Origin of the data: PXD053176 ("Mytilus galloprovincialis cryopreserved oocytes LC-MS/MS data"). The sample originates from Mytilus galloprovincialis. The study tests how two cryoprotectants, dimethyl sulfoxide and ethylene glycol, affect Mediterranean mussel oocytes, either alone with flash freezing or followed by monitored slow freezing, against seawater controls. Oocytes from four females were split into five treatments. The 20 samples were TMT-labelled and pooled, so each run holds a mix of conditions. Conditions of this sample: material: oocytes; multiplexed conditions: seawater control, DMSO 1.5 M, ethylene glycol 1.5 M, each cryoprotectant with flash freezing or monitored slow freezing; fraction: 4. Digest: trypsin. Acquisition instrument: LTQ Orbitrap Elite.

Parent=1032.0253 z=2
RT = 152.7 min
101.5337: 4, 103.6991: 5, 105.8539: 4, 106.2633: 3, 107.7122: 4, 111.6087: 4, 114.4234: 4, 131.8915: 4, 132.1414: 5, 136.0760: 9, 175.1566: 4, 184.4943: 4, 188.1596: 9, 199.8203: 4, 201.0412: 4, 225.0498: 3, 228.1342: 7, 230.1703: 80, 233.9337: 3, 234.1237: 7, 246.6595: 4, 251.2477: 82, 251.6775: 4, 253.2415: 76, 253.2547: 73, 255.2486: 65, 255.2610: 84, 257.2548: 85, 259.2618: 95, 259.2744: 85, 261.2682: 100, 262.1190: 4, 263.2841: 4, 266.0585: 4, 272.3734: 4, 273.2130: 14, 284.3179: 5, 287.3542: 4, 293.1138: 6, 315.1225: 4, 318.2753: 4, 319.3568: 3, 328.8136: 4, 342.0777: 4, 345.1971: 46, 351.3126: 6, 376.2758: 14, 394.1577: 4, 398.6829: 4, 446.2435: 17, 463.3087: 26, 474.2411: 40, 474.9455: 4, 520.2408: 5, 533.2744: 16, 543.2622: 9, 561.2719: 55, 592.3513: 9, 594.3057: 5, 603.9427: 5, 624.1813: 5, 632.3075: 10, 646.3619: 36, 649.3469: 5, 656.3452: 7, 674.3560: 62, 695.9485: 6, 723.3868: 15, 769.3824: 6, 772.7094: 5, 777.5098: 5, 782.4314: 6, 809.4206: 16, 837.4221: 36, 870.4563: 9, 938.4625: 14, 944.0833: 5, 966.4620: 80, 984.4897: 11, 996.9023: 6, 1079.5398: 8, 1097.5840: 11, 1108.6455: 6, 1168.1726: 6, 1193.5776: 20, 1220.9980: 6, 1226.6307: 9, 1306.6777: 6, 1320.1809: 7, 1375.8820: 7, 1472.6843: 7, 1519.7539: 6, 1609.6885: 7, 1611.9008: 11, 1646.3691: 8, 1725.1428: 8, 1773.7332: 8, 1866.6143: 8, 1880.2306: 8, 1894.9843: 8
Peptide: (tmt)-DESLYEINFMESK(tmt)
Conf.: very strong
Modifications: a TMT 6/10/11-plex tag on the N-terminus and a TMT 6/10/11-plex tag on K13
Precursor error: +1.3 ppm
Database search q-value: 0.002
Organism: Mytilus galloprovincialis
Fragment annotation: 966.4620 -> b6 | 230.1703 -> tag ion | 674.3560 -> b4 | 561.2719 -> b3 | 345.1971 -> b1 | 474.2411 -> b2 | 837.4221 -> b5 | 646.3619 -> a4 | 463.3087 -> y2 | 1193.5776 -> b8 | 446.2435 -> a2 | 809.4206 -> a5 | 533.2744 -> a3 | 723.3868 -> y4 | 376.2758 -> y1 | 938.4625 -> a6 | 984.4897 -> y6 | 1097.5840 -> y7 | 136.0760 -> Y immonium | 1226.6307 -> y8 | 870.4563 -> y5 | 592.3513 -> y3 | 543.2622 -> b3-H2O | 1079.5398 -> b7 | 656.3452 -> b4-H2O | 520.2408 -> int(YEIN)